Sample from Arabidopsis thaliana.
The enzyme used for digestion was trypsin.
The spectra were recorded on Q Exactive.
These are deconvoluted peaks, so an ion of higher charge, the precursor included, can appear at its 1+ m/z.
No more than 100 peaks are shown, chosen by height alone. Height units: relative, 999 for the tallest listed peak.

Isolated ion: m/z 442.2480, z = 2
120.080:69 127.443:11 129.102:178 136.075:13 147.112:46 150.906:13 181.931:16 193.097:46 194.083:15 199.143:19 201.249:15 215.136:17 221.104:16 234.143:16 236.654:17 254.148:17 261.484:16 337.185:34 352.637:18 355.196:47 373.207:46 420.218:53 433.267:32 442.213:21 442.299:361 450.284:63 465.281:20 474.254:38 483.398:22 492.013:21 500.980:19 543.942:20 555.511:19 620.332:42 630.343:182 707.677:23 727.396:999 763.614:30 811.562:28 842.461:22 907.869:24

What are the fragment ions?
147.112  y1 +K
373.207  y3 +PE
474.254  y4 +T
630.343  y6 +GV
727.396  y7 +P
254.148  b3 +GVP
355.196  y3-H2O
129.102  a2

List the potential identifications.
GVPGVTPEK, probability 98%

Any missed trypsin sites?
No site was missed.

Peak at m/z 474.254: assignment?
The m/z 474.254 peak is y4, meaning the last 4 residues (TPEK), charge 1+.